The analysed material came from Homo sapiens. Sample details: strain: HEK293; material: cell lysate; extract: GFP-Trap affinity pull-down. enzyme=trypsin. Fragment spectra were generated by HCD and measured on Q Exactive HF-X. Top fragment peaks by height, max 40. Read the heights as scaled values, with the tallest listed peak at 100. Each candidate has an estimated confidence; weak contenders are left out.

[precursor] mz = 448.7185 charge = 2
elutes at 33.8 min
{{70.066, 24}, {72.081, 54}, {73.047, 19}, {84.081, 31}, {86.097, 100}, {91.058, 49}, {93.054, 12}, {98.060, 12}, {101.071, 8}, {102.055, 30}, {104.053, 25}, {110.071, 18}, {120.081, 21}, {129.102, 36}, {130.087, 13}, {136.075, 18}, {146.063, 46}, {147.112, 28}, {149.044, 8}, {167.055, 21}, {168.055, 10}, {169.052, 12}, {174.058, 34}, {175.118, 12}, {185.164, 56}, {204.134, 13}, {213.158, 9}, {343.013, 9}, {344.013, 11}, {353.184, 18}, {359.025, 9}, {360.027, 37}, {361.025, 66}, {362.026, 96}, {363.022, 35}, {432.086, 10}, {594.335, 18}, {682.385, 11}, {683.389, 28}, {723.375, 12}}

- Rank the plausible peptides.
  {"[Acetyl]-MEFSGRK": 0.95}

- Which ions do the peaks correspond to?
  84.081 immonium K-NH3, 102.055 immonium E, 104.053 immonium M, 120.081 immonium F, 129.102 y1-H2O, 130.087 y1-NH3, 146.063 a1, 147.112 y1, 174.058 b1, 353.184 y6-H2O++, 594.335 y5, 723.375 y6

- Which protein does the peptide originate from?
  DNA primase large subunit (PRIM2, P49643), residues 1 to 7.